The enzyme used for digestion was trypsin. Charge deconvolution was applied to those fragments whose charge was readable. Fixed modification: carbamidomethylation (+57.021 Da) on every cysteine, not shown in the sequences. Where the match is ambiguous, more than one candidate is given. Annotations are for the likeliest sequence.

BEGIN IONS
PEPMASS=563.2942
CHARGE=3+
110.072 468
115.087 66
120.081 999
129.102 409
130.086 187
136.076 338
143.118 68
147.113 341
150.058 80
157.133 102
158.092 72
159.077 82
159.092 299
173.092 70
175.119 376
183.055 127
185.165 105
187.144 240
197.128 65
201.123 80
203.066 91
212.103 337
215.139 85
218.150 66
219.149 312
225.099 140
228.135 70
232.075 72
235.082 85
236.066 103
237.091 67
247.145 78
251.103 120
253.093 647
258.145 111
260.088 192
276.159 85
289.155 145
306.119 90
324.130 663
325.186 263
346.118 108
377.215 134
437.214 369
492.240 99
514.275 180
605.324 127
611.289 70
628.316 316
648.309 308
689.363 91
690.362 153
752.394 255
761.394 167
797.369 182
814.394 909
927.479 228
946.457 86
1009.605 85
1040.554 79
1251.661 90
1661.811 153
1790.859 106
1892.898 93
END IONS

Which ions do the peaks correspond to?
y1 +R = 175.12, y3 +TT = 377.22, y4 +H = 514.28, y5 +N = 628.32, y6 +W = 814.39, y7 +I = 927.48, y8 +L = 1040.55, y10 +PN = 1251.66, b2 +DH = 253.09, b3 +A = 324.13, b4 +L = 437.21, b6 +PN = 648.31, b7 +L = 761.39, y1-17 = 158.09, y5-17 = 611.29, y6-17 = 797.37, b2-18 = 235.08, b3-18 = 306.12, a2 = 225.10, internal-PN = 212.10, internal-NL = 228.14, internal-LPN = 325.19, imm. H = 110.07, imm. W = 159.09

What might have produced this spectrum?
DHALPNLIWNHTTR, probability 99%

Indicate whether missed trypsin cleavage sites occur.
Zero.

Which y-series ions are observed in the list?
y1, y3, y4, y5, y6, y7, y8 and y10.